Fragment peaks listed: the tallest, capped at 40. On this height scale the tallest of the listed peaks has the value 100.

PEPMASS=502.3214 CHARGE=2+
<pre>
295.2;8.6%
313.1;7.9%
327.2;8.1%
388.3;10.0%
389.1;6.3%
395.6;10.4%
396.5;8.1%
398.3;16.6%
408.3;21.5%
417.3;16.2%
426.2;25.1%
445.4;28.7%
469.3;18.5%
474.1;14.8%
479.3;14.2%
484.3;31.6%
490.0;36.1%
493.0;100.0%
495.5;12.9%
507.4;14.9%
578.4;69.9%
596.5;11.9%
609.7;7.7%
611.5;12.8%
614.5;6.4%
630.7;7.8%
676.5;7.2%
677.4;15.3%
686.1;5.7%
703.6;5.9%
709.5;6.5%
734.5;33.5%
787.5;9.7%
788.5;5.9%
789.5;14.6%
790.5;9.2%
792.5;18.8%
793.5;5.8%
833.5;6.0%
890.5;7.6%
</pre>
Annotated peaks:
- 295.2: y2
- 327.2: b4
- 398.3: a5
- 408.3: y3
- 417.3: y8++
- 426.2: b5
- 469.3: a6
- 479.3: b6-H2O
- 493.0: precursor-H2O++
- 507.4: y4
- 578.4: y5
- 596.5: b7
- 677.4: y6
- 709.5: b8
- 734.5: y7
- 833.5: y8
- 890.5: y9
Peptide: IGVGVAVLNR[Label:13C(6)] - 99%
Mods: a heavy SILAC label on R10
Formula: C38[13C]6H80N14O12
Theoretical neutral mass: 1002.6281 Da
Error: +0.1 ppm
Protein: Kelch-like ECH-associated protein 1 (KEAP1, Q14145)
Species: Homo sapiens
Measured neutral mass: 1002.628 Da

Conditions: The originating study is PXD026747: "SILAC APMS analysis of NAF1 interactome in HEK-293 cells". The sample was sourced from Homo sapiens. Conditions of this sample: strain: Flp-In T-REx 293; material: cells; time: 3 h induction. Peptides were generated by digestion with trypsin. The mass spectrometer used for acquisition was LTQ Orbitrap Elite. Fragment tolerance: 0.5 m/z.